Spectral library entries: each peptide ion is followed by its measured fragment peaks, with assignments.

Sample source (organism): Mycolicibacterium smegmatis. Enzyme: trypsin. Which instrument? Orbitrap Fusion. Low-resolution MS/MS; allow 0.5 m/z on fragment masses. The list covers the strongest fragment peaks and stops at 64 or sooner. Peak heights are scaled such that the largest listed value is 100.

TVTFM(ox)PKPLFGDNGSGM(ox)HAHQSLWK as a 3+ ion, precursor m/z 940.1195
129.14 39 y1-H2O
130.10 21
147.10 29 y1
159.13 35 imm W
173.11 75 a2
175.14 18
183.17 14 b2-H2O
201.13 40 b2
214.13 10
221.17 10
226.16 47
231.17 12
249.09 12
284.18 23 b3-H2O
288.22 11
302.21 32 b3
333.21 52 y2
376.27 11
414.42 15
431.24 25 b4-H2O
446.23 17 y3
448.26 23
504.05 13
514.30 14
533.34 25 y4
573.80 15
578.27 16 b5-H2O
583.39 11
661.45 21 y5
692.21 10
693.42 15 b6
694.42 11
703.40 10
735.00 12 y13++
755.52 10
757.60 11
786.11 11
798.44 24 y6
799.36 15 y6 isotope
831.10 17
852.49 24 y7-NH3
873.85 28
885.95 31
897.74 40
907.28 37 b17++
907.92 100
908.53 92
919.29 61
959.37 18
967.78 43
999.85 47 y18++
1006.43 12 y8
1007.51 14
1011.94 12
1047.72 12
1063.61 15 y19++
1079.89 19
1080.76 42
1104.03 13
1112.26 41 y20++
1113.08 11
1121.78 11
1146.55 12
1154.15 19
Conf.: 99%

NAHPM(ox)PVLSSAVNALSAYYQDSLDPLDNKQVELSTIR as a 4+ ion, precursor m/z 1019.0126
129.11 19
130.13 20
136.12 35 imm Y
159.06 20
173.10 18
175.23 35 y1
183.10 23
186.20 19 b2
200.27 19
213.17 23
228.18 23
323.18 26 b3
342.15 20
368.23 32
389.24 19 y3
438.96 33 b8++
496.23 18
507.92 38
532.09 19
539.10 20
552.47 70
561.32 30 b11++
589.41 20 y5
610.84 25 b12++
694.82 20
703.55 100 b14++
704.46 26
718.44 24 y6
739.99 22
756.74 38
757.74 78
763.53 24 b7
791.18 26
814.74 22 y14++
817.53 20 y7
821.46 20
876.52 39 b8
914.76 18 y16++
920.48 20 b18++
928.68 19
945.44 18 y8 or b9-H2O
972.75 19
1027.70 20
1032.57 19 b10-H2O
1033.31 19
1049.15 18
1086.85 30
1114.86 23
1118.06 52 y19++
1121.59 33 b11
1125.84 21
1144.62 27
1188.75 21
1193.68 18
1199.12 18 y20++
1200.22 31 b33+++
1202.08 18
1234.92 24 y21++
1235.78 19
1276.97 39
1278.79 23
1279.60 20
1285.47 18
1335.28 30
Conf.: 99%